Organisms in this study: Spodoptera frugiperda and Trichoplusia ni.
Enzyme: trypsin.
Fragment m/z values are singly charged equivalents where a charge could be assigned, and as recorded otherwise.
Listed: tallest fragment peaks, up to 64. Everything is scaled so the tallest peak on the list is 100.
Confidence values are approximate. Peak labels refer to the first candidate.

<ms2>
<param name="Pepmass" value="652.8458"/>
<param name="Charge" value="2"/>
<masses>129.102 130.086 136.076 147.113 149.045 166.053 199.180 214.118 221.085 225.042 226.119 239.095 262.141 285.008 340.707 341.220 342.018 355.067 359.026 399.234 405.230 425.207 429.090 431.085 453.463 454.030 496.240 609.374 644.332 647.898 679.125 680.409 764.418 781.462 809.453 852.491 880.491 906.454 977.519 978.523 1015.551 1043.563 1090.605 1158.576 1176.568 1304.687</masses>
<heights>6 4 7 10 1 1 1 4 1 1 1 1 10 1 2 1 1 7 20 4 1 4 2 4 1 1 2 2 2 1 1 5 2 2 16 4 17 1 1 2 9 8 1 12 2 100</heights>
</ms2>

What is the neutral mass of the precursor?
First m/z − 1.00728, then × 2: 1303.677 Da.

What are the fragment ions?
129.102 [y1-H2O], 130.086 [y1-NH3], 136.076 [Y immonium], 147.113 [y1], 262.141 [y2], 340.707 [b6^2], 399.234 [b3], 405.230 [b7^2], 425.207 [y3], 496.240 [y4], 609.374 [b5], 644.332 [precursor-NH3^2], 680.409 [b6], 781.462 [a7], 809.453 [b7], 852.491 [a8], 880.491 [b8], 906.454 [y8], 1043.563 [b9], 1158.576 [b10], 1304.687 [precursor]

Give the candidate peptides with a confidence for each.
RLEPLAEAYDK - almost certain

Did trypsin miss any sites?
1 in total, after R1.

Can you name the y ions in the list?
y1, y2, y3, y4 and y8.